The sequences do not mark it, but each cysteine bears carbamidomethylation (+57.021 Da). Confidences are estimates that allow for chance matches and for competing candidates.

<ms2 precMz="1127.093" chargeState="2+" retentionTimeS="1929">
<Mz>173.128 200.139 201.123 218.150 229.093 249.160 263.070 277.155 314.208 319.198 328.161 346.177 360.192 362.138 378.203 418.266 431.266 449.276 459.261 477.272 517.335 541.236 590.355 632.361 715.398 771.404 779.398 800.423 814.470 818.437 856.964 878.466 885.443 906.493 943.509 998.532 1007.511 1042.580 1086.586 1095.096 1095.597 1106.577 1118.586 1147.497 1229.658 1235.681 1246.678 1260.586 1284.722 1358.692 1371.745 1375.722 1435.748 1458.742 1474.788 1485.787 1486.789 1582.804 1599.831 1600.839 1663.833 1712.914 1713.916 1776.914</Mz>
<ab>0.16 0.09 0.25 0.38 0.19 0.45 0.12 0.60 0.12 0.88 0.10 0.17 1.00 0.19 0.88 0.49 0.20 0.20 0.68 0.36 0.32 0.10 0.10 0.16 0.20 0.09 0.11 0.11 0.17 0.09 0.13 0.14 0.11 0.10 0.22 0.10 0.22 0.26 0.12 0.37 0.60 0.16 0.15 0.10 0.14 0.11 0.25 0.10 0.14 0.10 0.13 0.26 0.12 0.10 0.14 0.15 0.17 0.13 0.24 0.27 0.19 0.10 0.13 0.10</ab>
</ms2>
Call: LYTVINNSNKVEVM[+15.9949]DVVTAK
Estimated confidence: 0.99
Mods: oxidation on M14
Chemical formula: C98H165N25O33S
Monoisotopic mass: 2252.1722 Da
Intensity explained: 87%
Source protein: Hypothetical lipoprotein (Fjoh_1874, A5FIR7)
Organism: Flavobacterium johnsoniae
Neutral mass: 2252.171 Da
Order not shown by the fragments: L1-Y2, S8-K10, A19-K20
Ion assignments: {"y2": 218.150, "y3": 319.198, "y4": 418.266, "y5": 517.335, "y6": 632.361, "y7": 779.398, "y8": 878.466, "y9": 1007.511, "y10": 1106.577, "y13": 1435.748, "y15": 1663.833, "y16": 1776.914, "b2": 277.155, "b3": 378.203, "b4": 477.272, "b5": 590.355, "b7": 818.437, "b11": 1246.678, "b12": 1375.722, "b13": 1474.788, "y2-H2O": 200.139, "y2-NH3": 201.123, "y7-CH4SO": 715.398, "y8-CH4SO": 814.470, "y9-CH4SO": 943.509, "y10-CH4SO": 1042.580, "y12-CH4SO": 1284.722, "y13-CH4SO": 1371.745, "y14-CH4SO": 1485.787, "y15-CH4SO": 1599.831, "y16-CH4SO": 1712.914, "b3-H2O": 360.192, "b4-H2O": 459.261, "b7-H2O": 800.423, "b11-NH3": 1229.658, "b12-NH3": 1358.692, "a2": 249.160, "a4": 449.276, "parent-CH4SO^2": 1095.096, "parent-NH3^2": 1118.586, "internal NN": 229.093, "internal M[+15.9949]D": 263.070, "internal TVI": 314.208, "internal VM[+15.9949]D": 362.138, "parent-CH4SO^2+i": 1095.597, "y14-CH4SO+i": 1486.789, "y15-CH4SO+i": 1600.839, "y16-CH4SO+i": 1713.916}

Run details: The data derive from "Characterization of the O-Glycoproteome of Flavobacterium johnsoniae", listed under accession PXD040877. Taxon: Flavobacterium johnsoniae UW101. Sample conditions: strain: UW101; extract: SDS-PAGE gel bands, trypsin digest. Cleaved with trypsin. MS used: Orbitrap Fusion Lumos.